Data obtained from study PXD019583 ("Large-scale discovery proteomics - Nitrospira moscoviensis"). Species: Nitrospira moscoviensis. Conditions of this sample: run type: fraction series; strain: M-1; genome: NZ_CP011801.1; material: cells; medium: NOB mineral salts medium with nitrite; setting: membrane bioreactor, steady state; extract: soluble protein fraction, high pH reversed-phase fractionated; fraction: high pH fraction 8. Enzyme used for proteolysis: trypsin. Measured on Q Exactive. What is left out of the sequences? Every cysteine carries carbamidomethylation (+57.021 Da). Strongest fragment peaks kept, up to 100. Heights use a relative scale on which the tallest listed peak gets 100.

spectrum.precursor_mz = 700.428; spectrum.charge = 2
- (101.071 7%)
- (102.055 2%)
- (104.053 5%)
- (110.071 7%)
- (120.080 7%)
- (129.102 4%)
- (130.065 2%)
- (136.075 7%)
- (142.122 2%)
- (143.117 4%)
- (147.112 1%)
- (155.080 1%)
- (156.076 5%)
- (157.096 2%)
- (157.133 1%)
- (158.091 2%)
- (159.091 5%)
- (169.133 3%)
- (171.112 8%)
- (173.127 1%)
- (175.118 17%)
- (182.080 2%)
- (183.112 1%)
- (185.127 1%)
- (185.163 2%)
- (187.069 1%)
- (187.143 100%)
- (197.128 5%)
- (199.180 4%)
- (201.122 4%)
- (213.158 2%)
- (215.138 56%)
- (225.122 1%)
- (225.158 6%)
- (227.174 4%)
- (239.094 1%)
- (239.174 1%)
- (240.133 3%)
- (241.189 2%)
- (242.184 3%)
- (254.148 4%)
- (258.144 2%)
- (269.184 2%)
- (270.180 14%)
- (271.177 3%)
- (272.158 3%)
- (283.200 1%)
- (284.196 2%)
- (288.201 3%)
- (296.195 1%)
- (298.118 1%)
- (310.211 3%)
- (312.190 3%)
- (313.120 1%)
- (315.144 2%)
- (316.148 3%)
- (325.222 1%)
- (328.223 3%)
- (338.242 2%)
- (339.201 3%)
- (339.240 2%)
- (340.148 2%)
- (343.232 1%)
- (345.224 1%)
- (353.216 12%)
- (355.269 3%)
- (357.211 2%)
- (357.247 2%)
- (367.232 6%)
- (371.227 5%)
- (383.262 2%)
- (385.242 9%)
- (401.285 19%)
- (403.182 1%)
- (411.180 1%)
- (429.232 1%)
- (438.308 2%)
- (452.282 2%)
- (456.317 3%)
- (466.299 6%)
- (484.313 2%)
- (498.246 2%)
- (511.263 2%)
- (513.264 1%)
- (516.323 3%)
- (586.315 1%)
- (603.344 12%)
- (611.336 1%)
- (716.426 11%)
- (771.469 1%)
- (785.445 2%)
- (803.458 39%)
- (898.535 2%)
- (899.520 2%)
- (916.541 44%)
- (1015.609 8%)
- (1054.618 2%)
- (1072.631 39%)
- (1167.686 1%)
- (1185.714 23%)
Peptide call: TIIGVLSISDLLR
Confidence: 99%
PTMs: none | Calculated mass: 1398.8446 Da | Measured neutral mass: 1398.841 Da
Matched peaks:
GV-CO internal: 129.102
IG-CO internal: 143.117
GV internal: 157.096
y1-NH3: 158.091
IG internal: 171.112
LS-CO internal: 173.127
y1: 175.118
LS-H2O internal: 183.112
VL-CO internal: 185.163
a2: 187.143
b2-H2O: 197.128
II-CO internal: 199.180
LS internal: 201.122
VL internal: 213.158
b2: 215.138
II internal: 227.174
IGV internal: 270.180
y2-NH3: 271.177
IIG internal: 284.196
y2: 288.201
b3-H2O: 310.211
ISD internal: 316.148
b3: 328.223
GVLS internal: 357.211
a4: 357.247
b4-H2O: 367.232
IIGV internal: 383.262
b4: 385.242
y3: 401.285
SISD internal: 403.182
ISDL internal: 429.232
a5: 456.317
b5-H2O: 466.299
b5: 484.313
y5-NH3: 586.315
y5: 603.344
y6: 716.426
y7-H2O: 785.445
y7: 803.458
y8-H2O: 898.535
y8-NH3: 899.520
y8: 916.541
y9: 1015.609
y10-H2O: 1054.618
y10: 1072.631
y11: 1185.714